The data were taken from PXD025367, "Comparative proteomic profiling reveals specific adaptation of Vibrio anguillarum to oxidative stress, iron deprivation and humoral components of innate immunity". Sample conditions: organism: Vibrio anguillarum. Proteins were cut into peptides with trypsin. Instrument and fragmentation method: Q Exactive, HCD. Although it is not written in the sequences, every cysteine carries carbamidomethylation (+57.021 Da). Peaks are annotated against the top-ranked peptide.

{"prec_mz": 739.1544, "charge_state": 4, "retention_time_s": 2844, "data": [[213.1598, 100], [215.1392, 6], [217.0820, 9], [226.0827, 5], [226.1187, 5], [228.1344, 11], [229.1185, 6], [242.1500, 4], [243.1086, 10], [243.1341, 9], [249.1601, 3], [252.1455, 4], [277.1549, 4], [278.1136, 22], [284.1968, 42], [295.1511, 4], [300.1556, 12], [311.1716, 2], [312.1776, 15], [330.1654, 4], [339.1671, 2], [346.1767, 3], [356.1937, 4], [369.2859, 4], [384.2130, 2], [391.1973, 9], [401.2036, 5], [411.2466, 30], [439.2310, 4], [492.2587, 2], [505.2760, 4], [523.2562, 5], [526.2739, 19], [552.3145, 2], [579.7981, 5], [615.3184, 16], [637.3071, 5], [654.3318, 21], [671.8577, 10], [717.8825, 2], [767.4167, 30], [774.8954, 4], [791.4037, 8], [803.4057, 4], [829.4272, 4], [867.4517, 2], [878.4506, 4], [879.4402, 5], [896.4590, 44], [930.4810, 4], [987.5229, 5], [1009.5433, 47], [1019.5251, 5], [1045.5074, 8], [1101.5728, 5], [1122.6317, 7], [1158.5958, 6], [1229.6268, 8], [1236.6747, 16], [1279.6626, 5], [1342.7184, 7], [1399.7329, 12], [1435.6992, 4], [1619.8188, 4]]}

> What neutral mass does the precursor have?
First m/z − 1.00728, then × 4: 2952.588 Da.

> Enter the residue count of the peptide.
The peptide has 25 residues.

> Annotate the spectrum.
312.1776  y2
411.2466  y3
526.2739  y4
654.3318  y5
767.4167  y6
384.2130  y6(2+)
896.4590  y7
1009.5433  y8
505.2760  y8(2+)
1122.6317  y9
1236.6747  y10
1399.7329  y11
213.1598  b2
284.1968  b3
295.1511  y2-NH3
637.3071  y5-NH3
878.4506  y7-H2O
879.4402  y7-NH3
215.1392  int. IE-CO
217.0820  int. DT
228.1344  int. NI
229.1185  int. LD
242.1500  int. QL
243.1086  int. NQ
243.1341  int. IE
249.1601  int. LY-CO
277.1549  int. LY
278.1136  int. YN
300.1556  int. ALD
311.1716  int. PVN
330.1654  int. LDT
356.1937  int. NQL
391.1973  int. LYN
401.2036  int. ALDT
439.2310  int. PVNQ
492.2587  int. TSFR
552.3145  int. PVNQL

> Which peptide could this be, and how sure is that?
#1 VIALDTSFRPVNQLYNIIELQDVHR - confident